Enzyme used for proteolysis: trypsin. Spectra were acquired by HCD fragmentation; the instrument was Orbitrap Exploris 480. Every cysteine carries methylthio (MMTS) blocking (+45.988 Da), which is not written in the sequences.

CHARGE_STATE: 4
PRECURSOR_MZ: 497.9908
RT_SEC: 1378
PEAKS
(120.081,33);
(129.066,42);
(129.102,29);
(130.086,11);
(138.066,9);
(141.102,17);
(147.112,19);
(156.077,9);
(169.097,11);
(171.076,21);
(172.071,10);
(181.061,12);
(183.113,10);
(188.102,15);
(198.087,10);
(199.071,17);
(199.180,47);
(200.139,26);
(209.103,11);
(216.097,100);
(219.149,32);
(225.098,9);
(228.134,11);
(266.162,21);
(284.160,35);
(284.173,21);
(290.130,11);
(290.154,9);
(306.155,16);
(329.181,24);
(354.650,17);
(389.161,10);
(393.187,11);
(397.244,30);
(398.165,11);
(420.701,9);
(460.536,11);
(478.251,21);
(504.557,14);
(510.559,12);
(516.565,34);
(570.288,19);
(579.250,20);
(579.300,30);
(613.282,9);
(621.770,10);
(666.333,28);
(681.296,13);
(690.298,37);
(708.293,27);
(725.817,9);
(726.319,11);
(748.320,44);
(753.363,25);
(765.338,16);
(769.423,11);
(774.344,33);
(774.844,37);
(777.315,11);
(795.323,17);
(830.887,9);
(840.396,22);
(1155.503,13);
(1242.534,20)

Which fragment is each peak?
129.102 -> y1-H2O; 130.086 -> y1-NH3; 141.102 -> PA-CO internal; 147.112 -> y1; 169.097 -> PA internal; 188.102 -> a2; 198.087 -> b2-H2O; 199.071 -> b2-NH3; 200.139 -> NL-CO internal; 209.103 -> AH internal; 216.097 -> b2; 225.098 -> HS internal; 228.134 -> NL internal; 266.162 -> y2-H2O; 284.173 -> y2; 290.154 -> y5++; 306.155 -> PAH internal; 329.181 -> b3; 393.187 -> PAHS internal; 420.701 -> y8++; 460.536 -> y13+++; 478.251 -> y4; 516.565 -> y15+++; 579.250 -> PAHSGE internal; 579.300 -> y5; 621.770 -> y12++; 666.333 -> y6; 681.296 -> y13-H2O++; 690.298 -> y13++; 725.817 -> y14++; 726.319 -> y14++ 13C; 753.363 -> y7; 765.338 -> y15-H2O++; 774.344 -> y15++; 774.844 -> y15++ 13C; 830.887 -> y16++; 840.396 -> y8; 1155.503 -> y11; 1242.534 -> y12

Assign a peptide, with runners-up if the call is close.
TNLLPAHSGEESSSTGHHK
Certainty: confident

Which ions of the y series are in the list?
y1, y2, y4, y5, y6, y7, y8, y11, y12, y13, y14, y15 and y16.

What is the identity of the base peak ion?
m/z 216.097 = b2; the first 2 residues (TN), charge 1+.

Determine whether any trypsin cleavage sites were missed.
There are none.

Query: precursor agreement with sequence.
Error in ppm: -0.3 (calculated m/z 497.9910).